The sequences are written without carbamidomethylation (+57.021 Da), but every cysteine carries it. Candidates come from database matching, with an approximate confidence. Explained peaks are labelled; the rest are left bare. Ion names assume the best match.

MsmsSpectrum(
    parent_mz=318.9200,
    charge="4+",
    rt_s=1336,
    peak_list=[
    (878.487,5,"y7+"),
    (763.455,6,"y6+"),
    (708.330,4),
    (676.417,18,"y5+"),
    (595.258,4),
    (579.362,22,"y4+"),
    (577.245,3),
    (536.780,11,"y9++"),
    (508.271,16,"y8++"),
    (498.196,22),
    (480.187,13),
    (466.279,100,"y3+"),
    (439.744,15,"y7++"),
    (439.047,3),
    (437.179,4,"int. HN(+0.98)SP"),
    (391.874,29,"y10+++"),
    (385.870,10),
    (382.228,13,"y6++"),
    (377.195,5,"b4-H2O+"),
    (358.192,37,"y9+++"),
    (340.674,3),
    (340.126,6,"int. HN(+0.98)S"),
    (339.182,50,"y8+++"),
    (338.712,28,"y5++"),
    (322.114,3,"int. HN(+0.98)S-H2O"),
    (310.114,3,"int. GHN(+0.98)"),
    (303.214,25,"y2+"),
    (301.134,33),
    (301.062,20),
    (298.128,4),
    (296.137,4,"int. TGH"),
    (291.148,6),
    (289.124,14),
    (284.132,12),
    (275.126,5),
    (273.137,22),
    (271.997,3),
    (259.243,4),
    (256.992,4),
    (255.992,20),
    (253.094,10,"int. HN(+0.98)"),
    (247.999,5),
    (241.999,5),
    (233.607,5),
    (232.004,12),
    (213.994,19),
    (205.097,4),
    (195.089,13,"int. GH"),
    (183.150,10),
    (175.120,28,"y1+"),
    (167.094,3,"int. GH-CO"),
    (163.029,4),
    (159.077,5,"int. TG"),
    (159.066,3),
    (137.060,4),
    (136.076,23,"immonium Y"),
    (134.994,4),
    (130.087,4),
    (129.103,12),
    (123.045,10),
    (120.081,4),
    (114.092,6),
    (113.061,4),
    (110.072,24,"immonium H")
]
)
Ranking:
1) VTGHN(+0.98)SPLYKR, probability 90%
Modifications: deamidation on N5
Molecular formula: C56H89N17O17
Mass error: -8.9 ppm
Protein match: Chitotriosidase-1 (CHIT1, Q13231)
Location: 221-231
Residues whose order the peaks leave open: none

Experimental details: Species: Homo sapiens. Proteolytic enzyme: trypsin. Ion dissociation was performed by HCD.